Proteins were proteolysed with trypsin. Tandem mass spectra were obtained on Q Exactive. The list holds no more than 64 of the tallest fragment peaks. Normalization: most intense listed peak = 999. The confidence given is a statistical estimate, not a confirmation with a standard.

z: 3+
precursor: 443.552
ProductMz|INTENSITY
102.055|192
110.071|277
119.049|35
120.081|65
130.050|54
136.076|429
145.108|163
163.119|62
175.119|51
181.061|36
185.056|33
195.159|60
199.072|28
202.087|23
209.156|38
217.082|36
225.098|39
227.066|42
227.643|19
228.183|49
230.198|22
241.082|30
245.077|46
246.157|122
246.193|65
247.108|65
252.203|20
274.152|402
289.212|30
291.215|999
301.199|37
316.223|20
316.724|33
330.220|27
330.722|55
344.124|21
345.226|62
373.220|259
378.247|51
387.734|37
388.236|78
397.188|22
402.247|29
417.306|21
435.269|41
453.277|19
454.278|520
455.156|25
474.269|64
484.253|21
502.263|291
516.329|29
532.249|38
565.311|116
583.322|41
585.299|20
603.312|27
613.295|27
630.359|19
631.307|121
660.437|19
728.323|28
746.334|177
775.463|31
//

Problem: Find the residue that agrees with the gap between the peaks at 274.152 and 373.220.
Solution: That is a gap of 99.068, so it matches valine (V) (residue mass 99.068).

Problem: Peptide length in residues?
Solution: Residue count: 8.

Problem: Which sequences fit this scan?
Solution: [+144.1021]-EVEEDEYK[+144.1021] - secure

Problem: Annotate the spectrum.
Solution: 102.055 (imm. E); 136.076 (imm. Y); 145.108 (tag ion); 217.082 (internal ED-28); 227.066 (internal ED-18); 227.643 (y2^2); 245.077 (internal ED); 246.157 (a1); 274.152 (b1); 291.215 (y1); 345.226 (a2); 373.220 (b2); 454.278 (y2); 474.269 (a3); 484.253 (b3-18); 502.263 (b3); 565.311 (y3-18); 583.322 (y3); 603.312 (a4); 613.295 (b4-18); 631.307 (b4); 728.323 (b5-18); 746.334 (b5)

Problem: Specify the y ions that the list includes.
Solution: y1, y2 and y3.

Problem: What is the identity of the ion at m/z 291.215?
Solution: m/z 291.215 is due to y1, that is, the last residue (K), charge 1+.